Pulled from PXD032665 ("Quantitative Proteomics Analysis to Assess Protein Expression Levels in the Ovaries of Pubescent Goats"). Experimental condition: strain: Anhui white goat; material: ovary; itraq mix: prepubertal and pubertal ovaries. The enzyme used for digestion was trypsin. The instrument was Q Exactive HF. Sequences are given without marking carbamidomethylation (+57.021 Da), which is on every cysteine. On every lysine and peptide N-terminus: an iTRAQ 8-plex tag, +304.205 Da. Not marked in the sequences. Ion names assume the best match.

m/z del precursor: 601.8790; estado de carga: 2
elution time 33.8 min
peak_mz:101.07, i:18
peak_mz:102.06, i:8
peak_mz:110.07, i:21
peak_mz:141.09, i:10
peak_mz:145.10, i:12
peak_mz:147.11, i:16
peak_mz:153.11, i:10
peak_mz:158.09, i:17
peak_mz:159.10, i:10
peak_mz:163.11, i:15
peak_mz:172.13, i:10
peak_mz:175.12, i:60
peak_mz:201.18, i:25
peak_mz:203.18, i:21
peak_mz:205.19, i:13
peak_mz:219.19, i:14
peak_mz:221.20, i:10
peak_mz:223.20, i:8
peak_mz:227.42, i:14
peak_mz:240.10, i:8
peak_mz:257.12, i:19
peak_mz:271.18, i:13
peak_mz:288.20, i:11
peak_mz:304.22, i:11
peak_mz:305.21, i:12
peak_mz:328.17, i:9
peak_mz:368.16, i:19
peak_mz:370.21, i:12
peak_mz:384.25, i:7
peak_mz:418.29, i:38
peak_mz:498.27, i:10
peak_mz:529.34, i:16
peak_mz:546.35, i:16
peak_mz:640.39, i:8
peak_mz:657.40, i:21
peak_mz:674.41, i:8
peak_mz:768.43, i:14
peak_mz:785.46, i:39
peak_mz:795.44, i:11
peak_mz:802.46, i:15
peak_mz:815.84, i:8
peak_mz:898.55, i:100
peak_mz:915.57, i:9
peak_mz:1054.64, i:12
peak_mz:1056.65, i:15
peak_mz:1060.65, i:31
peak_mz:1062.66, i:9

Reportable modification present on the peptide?
Nope.

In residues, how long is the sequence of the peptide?
It contains 7 residues.

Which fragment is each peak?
{"175.12": "y1", "288.20": "y2", "529.34": "y4", "657.40": "y5", "785.46": "y6", "418.29": "b1", "546.35": "b2", "674.41": "b3", "802.46": "b4", "915.57": "b5", "158.09": "y1-NH3", "271.18": "y2-NH3", "384.25": "y3-NH3", "640.39": "y5-NH3", "768.43": "y6-NH3", "370.21": "int QQI", "498.27": "int QQQI", "101.07": "immonium Q", "305.21": "intact tag"}

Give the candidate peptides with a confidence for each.
IQQQIIR (95%)

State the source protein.
Microtubule actin crosslinking factor 1 (A0A8C2SJQ8), residues 5357 to 5363; it is shared, with other genes numbering 11.

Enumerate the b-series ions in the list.
b1, b2, b3, b4 and b5.

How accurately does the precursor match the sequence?
Since the calculated m/z is 601.8798, the error works out to -1.3 ppm.